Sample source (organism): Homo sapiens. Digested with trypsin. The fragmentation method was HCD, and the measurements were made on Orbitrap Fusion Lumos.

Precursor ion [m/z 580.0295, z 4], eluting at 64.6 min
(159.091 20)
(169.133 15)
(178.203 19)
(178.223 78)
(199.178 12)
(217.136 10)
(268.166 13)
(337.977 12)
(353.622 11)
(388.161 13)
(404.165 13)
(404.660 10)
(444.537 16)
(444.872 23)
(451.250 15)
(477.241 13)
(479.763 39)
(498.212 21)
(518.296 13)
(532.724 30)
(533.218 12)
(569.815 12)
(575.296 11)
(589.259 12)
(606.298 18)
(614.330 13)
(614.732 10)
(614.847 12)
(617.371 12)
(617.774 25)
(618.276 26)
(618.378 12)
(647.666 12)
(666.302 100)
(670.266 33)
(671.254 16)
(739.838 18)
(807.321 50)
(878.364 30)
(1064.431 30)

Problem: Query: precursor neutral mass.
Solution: From (m/z − 1.00728) × 4 we get 2316.089 Da.

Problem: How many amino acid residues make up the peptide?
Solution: Residue count: 18.

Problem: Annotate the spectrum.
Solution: y3 498.212, y5 670.266, y6 807.321, y6 2+ 404.165, y7 878.364, y8 1064.431, y8 2+ 532.724, y9 2+ 589.259, y10 2+ 617.774, y11 2+ 666.302, y11 3+ 444.537, y12 2+ 739.838, b3 477.241, b4-H2O 606.298, PGI internal 268.166, Imm-W 159.091, y11 3+ M+1 444.872, y10 2+ M+1 618.276

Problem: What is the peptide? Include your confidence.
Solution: K(+114.04)AYFSKFPGIWAHGDYC(+57.02)R (confidence 95%)

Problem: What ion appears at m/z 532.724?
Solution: Assignment for m/z 532.724: y8 2+, i.e. the last 8 residues (WAHGDYCR), charge 2+.

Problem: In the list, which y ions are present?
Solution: y3, y5, y6, y7, y8, y9, y10, y11 and y12.